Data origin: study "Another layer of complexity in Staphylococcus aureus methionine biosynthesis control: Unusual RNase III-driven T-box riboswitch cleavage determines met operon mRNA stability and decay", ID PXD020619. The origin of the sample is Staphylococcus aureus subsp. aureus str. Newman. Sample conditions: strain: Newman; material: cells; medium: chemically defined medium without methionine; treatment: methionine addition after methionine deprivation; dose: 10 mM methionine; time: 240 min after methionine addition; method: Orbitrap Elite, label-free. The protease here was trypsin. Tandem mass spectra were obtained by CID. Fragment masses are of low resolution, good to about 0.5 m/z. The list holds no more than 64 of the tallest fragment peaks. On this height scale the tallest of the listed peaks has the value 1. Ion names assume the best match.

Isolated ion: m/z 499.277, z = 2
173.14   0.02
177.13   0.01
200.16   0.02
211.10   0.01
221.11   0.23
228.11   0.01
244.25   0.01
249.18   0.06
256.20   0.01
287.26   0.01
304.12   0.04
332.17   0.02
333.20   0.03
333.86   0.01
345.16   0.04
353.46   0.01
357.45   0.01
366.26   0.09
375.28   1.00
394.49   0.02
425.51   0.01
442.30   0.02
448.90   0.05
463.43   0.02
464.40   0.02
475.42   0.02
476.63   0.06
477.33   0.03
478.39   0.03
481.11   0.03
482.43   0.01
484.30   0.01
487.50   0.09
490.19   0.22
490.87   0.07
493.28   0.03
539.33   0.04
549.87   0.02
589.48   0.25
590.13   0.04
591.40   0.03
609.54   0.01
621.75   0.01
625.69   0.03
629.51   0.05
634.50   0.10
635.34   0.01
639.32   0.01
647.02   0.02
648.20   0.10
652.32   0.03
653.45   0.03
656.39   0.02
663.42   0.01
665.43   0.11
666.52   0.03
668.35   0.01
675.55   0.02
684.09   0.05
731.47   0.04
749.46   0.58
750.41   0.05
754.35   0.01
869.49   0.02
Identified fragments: a2 221.11, b2 249.18, y3 345.16, y6-18(2+) 366.26, y6(2+) 375.28, y7(2+) 448.90, prec-18(2+) 490.19, y4 539.33, y5 652.32, y6-18 731.47, y6 749.46, y6 isotope 750.41
Assignment: TFPLH[+57.0215]TPK
Match confidence: more likely than not, 75%
Runners-up: something else (less likely, 25%)
Precursor neutral mass: 996.539 Da